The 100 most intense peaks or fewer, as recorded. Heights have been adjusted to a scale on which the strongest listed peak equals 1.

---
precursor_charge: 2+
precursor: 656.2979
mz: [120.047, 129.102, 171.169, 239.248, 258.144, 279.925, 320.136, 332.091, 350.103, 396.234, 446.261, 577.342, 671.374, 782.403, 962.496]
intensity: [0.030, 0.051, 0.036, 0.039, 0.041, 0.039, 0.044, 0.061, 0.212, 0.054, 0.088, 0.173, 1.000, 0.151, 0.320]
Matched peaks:
* 129.102 = y1-H2O
* 258.144 = y2-H2O
* 332.091 = b3-H2O
* 350.103 = b3
* 446.261 = y4
* 671.374 = y6
* 782.403 = y7-NH3
* 962.496 = y8
Best hit: DSM[Oxidation]YQPQGLEK (prob. 90%)
Modified residues: oxidation on M3; Formula: C55H86N14O21S; Monoisotopic mass: 1310.5813 Da; Precursor mass error: -0.0 ppm; Share of listed intensity explained: 82%; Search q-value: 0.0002; Residues the ladder does not order: D1-M3, Y4-Q5, P6-Q7, G8-K11

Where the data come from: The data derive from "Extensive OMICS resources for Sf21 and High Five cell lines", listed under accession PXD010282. Organisms in this study: Spodoptera frugiperda and Trichoplusia ni. Recorded for this sample: strain: High Five; material: cells; extract: tryptic peptides, high pH reversed-phase prefractionated; method: MaxQuant Andromeda peak list, HCD FTMS. Digestion of the proteins employed trypsin. The peak lists were processed by MaxQuant, which moves fragments of known charge to their 1+ m/z.